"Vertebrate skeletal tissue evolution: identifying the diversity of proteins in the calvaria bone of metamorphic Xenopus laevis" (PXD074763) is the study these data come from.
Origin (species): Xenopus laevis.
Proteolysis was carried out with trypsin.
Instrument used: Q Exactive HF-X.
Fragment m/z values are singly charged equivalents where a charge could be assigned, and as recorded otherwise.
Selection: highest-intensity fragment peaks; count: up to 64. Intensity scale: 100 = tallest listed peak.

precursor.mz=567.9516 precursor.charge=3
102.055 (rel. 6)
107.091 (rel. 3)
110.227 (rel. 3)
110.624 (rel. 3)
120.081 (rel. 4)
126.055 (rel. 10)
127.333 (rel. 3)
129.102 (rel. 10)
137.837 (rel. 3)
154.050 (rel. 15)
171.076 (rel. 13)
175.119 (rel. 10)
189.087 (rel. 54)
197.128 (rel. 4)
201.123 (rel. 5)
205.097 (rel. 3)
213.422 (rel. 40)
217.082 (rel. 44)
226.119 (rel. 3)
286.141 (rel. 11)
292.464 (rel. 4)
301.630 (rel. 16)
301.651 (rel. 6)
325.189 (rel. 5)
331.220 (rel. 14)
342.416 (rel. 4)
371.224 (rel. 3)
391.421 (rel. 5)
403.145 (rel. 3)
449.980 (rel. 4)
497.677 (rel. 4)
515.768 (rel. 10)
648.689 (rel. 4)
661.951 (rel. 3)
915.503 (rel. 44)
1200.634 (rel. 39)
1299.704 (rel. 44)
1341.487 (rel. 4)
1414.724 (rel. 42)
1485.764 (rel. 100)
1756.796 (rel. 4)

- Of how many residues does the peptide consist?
  It has 15 residues.

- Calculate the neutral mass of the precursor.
  Taking the proton mass 1.00728 off the m/z and then multiplying by 3 gives 1700.833 Da.

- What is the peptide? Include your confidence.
  SEADVAVDLINEDRR
How sure: 99%

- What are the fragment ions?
  m/z 1485.76: y13
m/z 189.09: a2
m/z 217.08: b2
m/z 1299.70: y11
m/z 915.50: y7
m/z 1414.72: y12
m/z 1200.63: y10
m/z 331.22: y2
m/z 286.14: int ADV
m/z 175.12: y1
m/z 515.77: y8++
m/z 102.06: imm E
m/z 403.15: b4